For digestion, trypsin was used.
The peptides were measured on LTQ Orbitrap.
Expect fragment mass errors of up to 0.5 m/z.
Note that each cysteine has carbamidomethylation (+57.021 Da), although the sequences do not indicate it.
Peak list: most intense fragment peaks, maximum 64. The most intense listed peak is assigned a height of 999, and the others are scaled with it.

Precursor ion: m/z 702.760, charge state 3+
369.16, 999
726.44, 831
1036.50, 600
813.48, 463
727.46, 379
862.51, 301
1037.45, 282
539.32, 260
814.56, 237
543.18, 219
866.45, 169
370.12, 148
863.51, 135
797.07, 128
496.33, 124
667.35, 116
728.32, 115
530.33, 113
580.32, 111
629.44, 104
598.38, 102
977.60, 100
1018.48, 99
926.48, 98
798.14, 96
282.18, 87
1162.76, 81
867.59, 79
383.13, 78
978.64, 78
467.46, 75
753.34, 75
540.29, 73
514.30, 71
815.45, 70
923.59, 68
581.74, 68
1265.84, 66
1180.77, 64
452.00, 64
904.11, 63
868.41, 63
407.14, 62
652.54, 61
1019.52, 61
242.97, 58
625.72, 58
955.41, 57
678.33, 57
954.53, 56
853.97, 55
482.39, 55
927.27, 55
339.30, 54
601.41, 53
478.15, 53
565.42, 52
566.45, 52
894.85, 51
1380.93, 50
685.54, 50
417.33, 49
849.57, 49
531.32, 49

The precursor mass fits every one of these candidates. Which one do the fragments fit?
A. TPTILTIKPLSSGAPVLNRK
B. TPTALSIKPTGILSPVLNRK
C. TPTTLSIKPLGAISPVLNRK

TPTTLSIKPLGAISPVLNRK, candidate C. Counting the matched b and y ions gives 11 for A, 12 for B and 16 for C.

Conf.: 0.99
Peak labels: 282.18: b(3)-H2O; 383.13: b(4)-H2O; 417.33: y(3); 496.33: b(5)-H2O; 514.30: b(5); 530.33: y(4); 531.32: y(4) iso1; 601.41: b(6); 629.44: y(5); 726.44: y(6); 727.46: y(6) iso1; 797.07: y(15)(2+); 813.48: y(7); 814.56: y(7) iso1; 904.11: y(17)(2+); 926.48: y(8); 954.53: y(18)(2+); 1162.76: b(12)-H2O; 1180.77: b(12); 1380.93: b(14)